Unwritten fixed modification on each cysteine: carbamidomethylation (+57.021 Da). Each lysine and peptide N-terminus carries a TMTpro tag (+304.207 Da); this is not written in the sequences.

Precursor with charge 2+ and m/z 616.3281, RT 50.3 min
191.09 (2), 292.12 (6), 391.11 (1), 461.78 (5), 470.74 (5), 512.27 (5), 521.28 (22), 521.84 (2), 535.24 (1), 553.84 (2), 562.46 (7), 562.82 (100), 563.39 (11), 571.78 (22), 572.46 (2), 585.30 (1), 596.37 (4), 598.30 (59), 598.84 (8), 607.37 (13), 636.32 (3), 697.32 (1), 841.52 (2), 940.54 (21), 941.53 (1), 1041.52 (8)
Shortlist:
#1 GYATGSVTTA [0.90]
Molecular formula: C47[13C]7H87N11[15N]2O19
Monoisotopic mass: 1230.6417 Da
Error: -0.0 ppm
Explained intensity: 19%
Cleavages seen: 5 of 9
Source protein: Alkaline phosphatase (KY5_4199c, A0A291QCJ4)
Position in protein: 148-157
Protein's organism: Streptomyces formicae
Specificity: one end was not made by the enzyme
Order taken from the database: G1-A3, G5-S6, T9-A10
Identified fragments: 191.09: y2, 292.12: y3, 535.24: y6, 596.37: b3, 607.37: precursor-H2O 2+, 636.32: y7, 841.52: b6, 940.54: b7, 941.53: b7 isotope, 1041.52: b8

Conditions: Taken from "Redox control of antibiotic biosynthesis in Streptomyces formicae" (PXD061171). Sampled organism(s): Streptomyces formicae. Sample conditions: material: whole-cell biomass; medium: SFM agar; time: 5 days growth. Protease used: trypsin. Acquisition: CID on Orbitrap Eclipse. The fragment scans are low resolution (about ±0.5 m/z).